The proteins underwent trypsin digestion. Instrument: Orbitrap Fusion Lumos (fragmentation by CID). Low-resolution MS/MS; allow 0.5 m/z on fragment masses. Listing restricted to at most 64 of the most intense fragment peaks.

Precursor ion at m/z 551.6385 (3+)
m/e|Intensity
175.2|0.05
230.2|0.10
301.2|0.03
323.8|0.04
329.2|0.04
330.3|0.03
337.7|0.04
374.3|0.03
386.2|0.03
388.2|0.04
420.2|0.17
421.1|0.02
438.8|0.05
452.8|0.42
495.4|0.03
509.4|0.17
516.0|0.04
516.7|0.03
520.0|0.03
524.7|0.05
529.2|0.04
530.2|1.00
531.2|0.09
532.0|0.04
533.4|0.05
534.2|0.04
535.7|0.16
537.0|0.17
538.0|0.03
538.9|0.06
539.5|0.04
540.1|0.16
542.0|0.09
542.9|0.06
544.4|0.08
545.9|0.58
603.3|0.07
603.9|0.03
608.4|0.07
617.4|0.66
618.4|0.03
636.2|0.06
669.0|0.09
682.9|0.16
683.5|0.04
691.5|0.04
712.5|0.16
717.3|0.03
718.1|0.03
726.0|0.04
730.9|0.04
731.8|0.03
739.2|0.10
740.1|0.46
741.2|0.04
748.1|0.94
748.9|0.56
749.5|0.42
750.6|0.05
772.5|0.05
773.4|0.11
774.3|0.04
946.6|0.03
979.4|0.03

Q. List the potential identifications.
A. {"(+229.16)-SK(+229.16)TEISEMNR": "99%"}

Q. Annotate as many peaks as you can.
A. y1 +R = 175.2; y3 +MN = 420.2; y5 +SE = 636.2; y6 +I = 749.5; y8 +TE = 979.4; y9(2+) +K(+229.16) = 669.0; b4(2+) = 452.8; b5(2+) +I = 509.4; b7(2+) +SE = 617.4; b8(2+) +M = 682.9; b9(2+) +N = 740.1; prec-H2O(3+) = 545.9; y3 isotope = 421.1; y6 isotope = 750.6

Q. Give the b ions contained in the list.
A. b4, b5, b7, b8 and b9.